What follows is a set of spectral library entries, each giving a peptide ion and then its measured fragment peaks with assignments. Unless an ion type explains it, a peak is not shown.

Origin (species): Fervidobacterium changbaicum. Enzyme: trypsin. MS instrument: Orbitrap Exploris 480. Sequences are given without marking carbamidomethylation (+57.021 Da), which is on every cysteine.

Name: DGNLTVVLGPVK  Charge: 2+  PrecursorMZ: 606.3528
129.10 748 y1-H2O+
130.09 144 y1-NH3+
147.11 380 y1+
169.13 376 int(PV-CO)
173.06 313 b2+
185.17 240 int(VL-CO)
197.13 132 int(PV)
200.14 113 int(NL-CO)
201.12 108 int(TV)
213.16 315 int(VL)
228.13 111 int(NL)
229.15 172 y2-NH3+
269.09 198 b3-H2O+
287.10 751 b3+
343.23 282 y3+
400.25 694 y4+
484.20 115 b5-NH3+
513.34 418 y5+
612.41 555 y6+
711.47 596 y7+
812.53 999 y8+
925.60 224 y9+
Est. probability: 99%

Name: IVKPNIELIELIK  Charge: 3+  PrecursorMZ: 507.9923
129.10 999 y1-H2O+
130.09 166 y1-NH3+
147.11 274 y1+
185.16 539 a2+
211.14 114 b4-NH3++
260.20 213 y2+
325.19 151 int(PNI)
356.22 436 int(IEL)
373.28 146 y3+
453.29 97 int(KPNI)
469.30 99 int(IELI)
502.32 236 y4+
524.35 94 a5+
552.35 167 b5+
567.32 94 int(PNIEL)
591.36 149 y10++
615.41 368 y5+
655.41 196 y11++
655.91 215 y11++ 13C
665.44 108 b6+
728.49 335 y6+
794.47 114 b7+
857.53 288 y7+
1181.71 324 y10+
Est. probability: 99%

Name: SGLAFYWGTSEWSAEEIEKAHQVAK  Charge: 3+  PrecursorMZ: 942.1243
120.08 377 F immonium
136.08 267 Y immonium
159.09 329 W immonium
218.15 128 y2+
242.15 141 int(GLA)
258.14 999 b3+
329.18 472 b4+
445.27 139 y4+
448.25 179 a5+
458.24 124 b5-H2O+
476.25 197 b5+
582.33 210 y5+
653.37 213 y6+
781.46 121 y7+
813.41 177 y14++
910.51 214 y8+
921.45 159 y16++
921.95 214 y16++ 13C
991.49 138 y18-H2O++
991.98 175 y18-NH3++
1000.49 723 y18++
1023.59 162 y9+
1085.02 186 y19-NH3++
1093.53 713 y19++
1152.64 216 y10+
1175.07 360 y20++
1281.67 167 y11+
1352.71 183 y12+
1439.76 296 y13+
1625.82 175 y14+
Est. probability: 99%

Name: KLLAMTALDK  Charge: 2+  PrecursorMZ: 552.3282
129.10 999 y1-H2O+
130.09 109 y1-NH3+
147.11 187 y1+
224.18 53 b2-H2O+
225.16 45 b2-NH3+
242.19 78 b2+
262.14 114 y2+
337.26 38 b3-H2O+
355.27 33 b3+
375.22 66 y3+
446.26 55 y4+
547.31 95 y5+
678.35 75 y6+
749.38 191 y7+
862.47 353 y8+
975.56 200 y9+
Est. probability: 99%